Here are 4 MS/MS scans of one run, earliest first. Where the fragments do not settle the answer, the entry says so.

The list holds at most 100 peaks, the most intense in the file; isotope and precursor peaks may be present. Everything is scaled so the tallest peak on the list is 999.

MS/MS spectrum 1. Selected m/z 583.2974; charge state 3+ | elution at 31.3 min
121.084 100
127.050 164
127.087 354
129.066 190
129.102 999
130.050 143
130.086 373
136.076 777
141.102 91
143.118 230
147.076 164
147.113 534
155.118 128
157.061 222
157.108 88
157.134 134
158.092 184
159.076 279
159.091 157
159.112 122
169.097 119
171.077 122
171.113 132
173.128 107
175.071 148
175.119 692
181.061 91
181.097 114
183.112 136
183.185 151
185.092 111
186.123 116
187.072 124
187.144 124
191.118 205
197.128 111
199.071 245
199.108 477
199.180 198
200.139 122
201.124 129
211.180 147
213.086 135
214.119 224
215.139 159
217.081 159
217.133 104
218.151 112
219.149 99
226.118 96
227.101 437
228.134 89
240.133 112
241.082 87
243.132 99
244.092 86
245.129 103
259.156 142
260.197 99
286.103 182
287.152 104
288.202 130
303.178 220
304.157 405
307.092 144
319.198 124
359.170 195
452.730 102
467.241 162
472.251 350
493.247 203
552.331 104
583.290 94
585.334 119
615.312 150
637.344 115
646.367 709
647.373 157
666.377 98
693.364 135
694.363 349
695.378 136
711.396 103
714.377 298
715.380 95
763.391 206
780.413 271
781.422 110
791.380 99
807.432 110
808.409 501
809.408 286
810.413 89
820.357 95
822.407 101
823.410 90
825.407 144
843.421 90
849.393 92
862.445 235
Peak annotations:
m/z 129.102: y1-18
m/z 130.086: y1-17
m/z 136.076: immonium Y
m/z 147.113: y1
m/z 228.134: int. LGG
m/z 287.152: b2-17
m/z 467.241: b3
m/z 615.312: y5
m/z 637.344: b5
m/z 666.377: a6
m/z 694.363: b6
m/z 714.377: y6
m/z 715.380: y6 13C
m/z 780.413: a7
m/z 781.422: a7 13C
m/z 791.380: b7-17
m/z 808.409: b7
m/z 809.408: b7 13C
m/z 810.413: b7 13C2
m/z 825.407: y7-18
m/z 843.421: y7
Best match: RFYLGGNPEVEH(ox)SVK
Confidence: fair

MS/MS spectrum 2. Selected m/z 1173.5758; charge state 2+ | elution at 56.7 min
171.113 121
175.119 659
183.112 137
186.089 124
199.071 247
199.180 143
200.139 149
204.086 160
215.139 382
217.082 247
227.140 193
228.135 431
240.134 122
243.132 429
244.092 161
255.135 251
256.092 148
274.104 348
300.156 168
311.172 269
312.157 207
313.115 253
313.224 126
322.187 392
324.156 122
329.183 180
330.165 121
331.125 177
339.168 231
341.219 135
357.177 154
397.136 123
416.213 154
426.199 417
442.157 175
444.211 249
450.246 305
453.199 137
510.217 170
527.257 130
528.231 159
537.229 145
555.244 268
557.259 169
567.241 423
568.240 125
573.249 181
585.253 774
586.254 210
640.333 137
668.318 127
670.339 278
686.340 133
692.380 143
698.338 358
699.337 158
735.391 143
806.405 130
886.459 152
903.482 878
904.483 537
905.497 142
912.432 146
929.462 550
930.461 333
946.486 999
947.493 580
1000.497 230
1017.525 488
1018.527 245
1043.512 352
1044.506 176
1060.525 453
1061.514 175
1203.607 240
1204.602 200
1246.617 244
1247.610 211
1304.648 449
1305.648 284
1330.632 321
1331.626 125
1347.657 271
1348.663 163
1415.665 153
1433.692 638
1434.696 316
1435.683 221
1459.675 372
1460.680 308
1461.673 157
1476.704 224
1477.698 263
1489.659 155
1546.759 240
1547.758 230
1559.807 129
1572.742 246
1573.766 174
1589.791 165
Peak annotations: -
Best match: not identified

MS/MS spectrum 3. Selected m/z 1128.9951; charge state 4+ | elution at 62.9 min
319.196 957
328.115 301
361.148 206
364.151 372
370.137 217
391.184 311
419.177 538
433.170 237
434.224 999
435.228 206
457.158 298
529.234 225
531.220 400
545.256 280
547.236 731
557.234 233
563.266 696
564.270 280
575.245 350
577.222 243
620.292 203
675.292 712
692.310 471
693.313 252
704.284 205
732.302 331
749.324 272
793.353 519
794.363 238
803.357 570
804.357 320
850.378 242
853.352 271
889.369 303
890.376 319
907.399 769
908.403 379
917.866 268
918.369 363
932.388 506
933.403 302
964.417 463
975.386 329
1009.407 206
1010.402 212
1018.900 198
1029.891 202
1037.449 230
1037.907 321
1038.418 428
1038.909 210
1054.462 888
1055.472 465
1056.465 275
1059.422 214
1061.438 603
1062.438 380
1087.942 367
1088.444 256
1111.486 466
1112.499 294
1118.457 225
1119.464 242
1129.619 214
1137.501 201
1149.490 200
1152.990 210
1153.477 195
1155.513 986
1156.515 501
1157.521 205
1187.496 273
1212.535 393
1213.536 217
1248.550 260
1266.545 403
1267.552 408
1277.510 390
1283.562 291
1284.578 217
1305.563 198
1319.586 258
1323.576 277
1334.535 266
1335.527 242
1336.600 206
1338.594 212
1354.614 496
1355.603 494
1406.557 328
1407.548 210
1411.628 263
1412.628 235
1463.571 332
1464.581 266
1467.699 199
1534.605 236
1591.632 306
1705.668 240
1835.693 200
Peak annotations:
m/z 319.196: y3
m/z 364.151: int. SEF
m/z 391.184: a4
m/z 419.177: b4
m/z 434.224: y4
m/z 435.228: y4 13C
m/z 529.234: b5-18
m/z 531.220: b9(2+)
m/z 545.256: y5-18
m/z 547.236: b5
m/z 563.266: y5
m/z 564.270: y5 13C
m/z 675.292: b6
m/z 692.310: y6
m/z 693.313: y6 13C
m/z 732.302: b12(2+)
m/z 793.353: y7
m/z 794.363: y7 13C
m/z 803.357: b7
m/z 804.357: b7 13C
m/z 853.352: b14(2+)
m/z 890.376: y8-17
m/z 907.399: y8
m/z 908.403: y8 13C
m/z 917.866: b15(2+)
m/z 918.369: b15(2+) 13C
m/z 932.388: b8
m/z 1037.449: y9-17
m/z 1037.907: b18-18(2+)
m/z 1054.462: y9
m/z 1055.472: y9 13C
m/z 1061.438: b9
m/z 1062.438: b9 13C
m/z 1087.942: b19-17(2+)
m/z 1088.444: b19-17(2+) 13C
m/z 1137.501: y10-18
m/z 1152.990: b20(2+)
m/z 1155.513: y10
m/z 1156.515: y10 13C
m/z 1157.521: y10 13C2
m/z 1187.496: b21-18(2+)
m/z 1266.545: y11-17
m/z 1267.552: y11-17 13C
m/z 1277.510: b11
m/z 1283.562: y11
m/z 1336.600: y12-18
m/z 1354.614: y12
m/z 1463.571: b12
m/z 1464.581: b12 13C
m/z 1467.699: y13
m/z 1591.632: b13
m/z 1705.668: b14
Best match: SGHHQQQEESEE(cam)QNEGNSVLSGFSSEFLAQTFNTEEDTAK
Confidence: speculative
Not ruled out: SGHHQQQEESE(cam)EQNEGNSVLSGFSSEFLAQTFNTEEDTAK - speculative; SGHHQQQEESEEQNE(cam)GNSVLSGFSSEFLAQTFNTEEDTAK - speculative
These differ only in where the modification sits.

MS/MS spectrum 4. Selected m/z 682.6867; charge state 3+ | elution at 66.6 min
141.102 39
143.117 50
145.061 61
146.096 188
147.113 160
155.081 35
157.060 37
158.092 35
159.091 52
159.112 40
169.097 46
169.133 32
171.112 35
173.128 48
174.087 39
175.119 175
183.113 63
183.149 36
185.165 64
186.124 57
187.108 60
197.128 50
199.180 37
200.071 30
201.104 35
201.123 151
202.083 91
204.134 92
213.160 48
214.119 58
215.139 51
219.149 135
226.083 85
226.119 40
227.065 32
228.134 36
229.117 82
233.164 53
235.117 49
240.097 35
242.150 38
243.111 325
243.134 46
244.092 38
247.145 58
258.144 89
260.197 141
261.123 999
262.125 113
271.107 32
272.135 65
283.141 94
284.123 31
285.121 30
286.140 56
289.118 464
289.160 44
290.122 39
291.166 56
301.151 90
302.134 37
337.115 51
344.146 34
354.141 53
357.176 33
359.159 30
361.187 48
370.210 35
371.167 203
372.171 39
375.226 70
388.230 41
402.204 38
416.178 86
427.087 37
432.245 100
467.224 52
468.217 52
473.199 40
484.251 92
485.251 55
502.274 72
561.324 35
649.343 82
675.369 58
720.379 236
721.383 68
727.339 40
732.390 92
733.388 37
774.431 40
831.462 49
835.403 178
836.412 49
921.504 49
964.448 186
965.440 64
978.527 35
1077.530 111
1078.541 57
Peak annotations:
m/z 147.113: y1
m/z 226.083: b2-17
m/z 243.111: b2
m/z 260.197: y2
m/z 354.141: b3-17
m/z 371.167: b3
m/z 372.171: b3 13C
m/z 432.245: y3
m/z 467.224: b4-17
m/z 484.251: b4
m/z 485.251: b4 13C
m/z 727.339: b6
m/z 732.390: y6
m/z 733.388: y6 13C
m/z 831.462: y7
m/z 978.527: y8
Best match: NQQLQDLDLFVNSVD(cam)LK
Confidence: speculative
Not ruled out: NQQLQDLDIFVNSVD(cam)IK - speculative; NQQLQDLDLFVNSVDLK(cam) - speculative

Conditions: Proteolysis: trypsin. Note that fragmentation was by HCD.